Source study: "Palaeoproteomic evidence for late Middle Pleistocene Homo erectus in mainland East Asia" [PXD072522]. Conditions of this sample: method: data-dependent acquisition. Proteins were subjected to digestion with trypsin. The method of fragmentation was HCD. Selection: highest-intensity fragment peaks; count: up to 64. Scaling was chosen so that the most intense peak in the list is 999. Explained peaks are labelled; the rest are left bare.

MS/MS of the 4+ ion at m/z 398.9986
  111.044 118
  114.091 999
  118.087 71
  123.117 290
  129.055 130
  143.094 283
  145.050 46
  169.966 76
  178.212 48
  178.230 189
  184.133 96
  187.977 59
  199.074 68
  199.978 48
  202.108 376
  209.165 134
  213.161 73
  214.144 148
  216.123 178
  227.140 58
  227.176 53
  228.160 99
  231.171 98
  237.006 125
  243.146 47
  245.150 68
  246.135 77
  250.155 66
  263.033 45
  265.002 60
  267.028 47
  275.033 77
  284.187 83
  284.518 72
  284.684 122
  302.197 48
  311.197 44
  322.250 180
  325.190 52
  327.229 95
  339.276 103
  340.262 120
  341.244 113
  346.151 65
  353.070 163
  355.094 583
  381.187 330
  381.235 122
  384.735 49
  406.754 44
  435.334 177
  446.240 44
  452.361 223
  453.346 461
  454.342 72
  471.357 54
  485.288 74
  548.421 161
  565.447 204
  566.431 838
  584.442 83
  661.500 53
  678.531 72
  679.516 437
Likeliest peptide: not identified
Observed mass: 1591.965 Da